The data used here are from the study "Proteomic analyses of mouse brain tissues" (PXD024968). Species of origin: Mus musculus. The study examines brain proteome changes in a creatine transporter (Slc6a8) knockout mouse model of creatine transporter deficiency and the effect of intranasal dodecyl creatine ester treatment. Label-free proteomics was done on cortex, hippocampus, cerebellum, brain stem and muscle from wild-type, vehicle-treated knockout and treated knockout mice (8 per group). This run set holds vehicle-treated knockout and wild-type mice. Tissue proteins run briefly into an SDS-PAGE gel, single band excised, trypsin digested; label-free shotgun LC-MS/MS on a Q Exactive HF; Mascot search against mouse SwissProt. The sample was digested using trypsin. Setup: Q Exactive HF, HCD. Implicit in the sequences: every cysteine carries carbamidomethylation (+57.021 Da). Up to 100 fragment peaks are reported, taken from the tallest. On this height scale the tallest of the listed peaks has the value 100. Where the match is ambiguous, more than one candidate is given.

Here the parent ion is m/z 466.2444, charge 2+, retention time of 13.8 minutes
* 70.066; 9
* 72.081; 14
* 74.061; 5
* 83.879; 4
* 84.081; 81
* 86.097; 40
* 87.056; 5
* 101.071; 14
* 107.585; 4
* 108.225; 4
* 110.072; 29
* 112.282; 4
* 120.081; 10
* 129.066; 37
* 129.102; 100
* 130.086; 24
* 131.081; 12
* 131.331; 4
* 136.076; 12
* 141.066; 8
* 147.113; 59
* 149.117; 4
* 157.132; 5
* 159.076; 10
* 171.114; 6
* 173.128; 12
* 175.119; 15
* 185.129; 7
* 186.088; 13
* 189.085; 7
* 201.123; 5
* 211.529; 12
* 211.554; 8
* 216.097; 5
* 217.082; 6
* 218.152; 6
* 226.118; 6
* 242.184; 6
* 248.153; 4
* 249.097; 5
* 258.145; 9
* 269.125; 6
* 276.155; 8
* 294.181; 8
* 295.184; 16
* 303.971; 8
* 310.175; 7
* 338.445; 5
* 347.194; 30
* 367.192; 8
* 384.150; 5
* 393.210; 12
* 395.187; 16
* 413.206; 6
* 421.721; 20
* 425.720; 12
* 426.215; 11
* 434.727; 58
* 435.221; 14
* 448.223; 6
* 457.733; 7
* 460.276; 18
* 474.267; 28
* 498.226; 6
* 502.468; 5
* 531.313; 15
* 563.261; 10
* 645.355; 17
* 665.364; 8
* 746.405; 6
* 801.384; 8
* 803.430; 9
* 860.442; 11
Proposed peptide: AGGTNALAEK 0.99
Modifications: none
Elemental formula: C38H66N12O15
Precursor mass error: -3.0 ppm
Protein's organism: Mus musculus
Order taken from the database: none
Marked peaks: 74.061 [imm. T], 84.081 [imm. K-NH3], 86.097 [imm. L/I], 87.056 [imm. N], 101.071 [a2], 129.066 [b2], 129.102 [y1-H2O], 130.086 [y1-NH3], 147.113 [y1], 186.088 [b3], 216.097 [internal GGT], 258.145 [y2-H2O], 269.125 [b4-H2O], 276.155 [y2], 347.194 [y3], 384.150 [b5-NH3], 393.210 [y8-H2O^2], 421.721 [y9-H2O^2], 457.733 [p-NH3^2], 460.276 [y4], 531.313 [y5], 645.355 [y6], 746.405 [y7], 803.430 [y8], 860.442 [y9]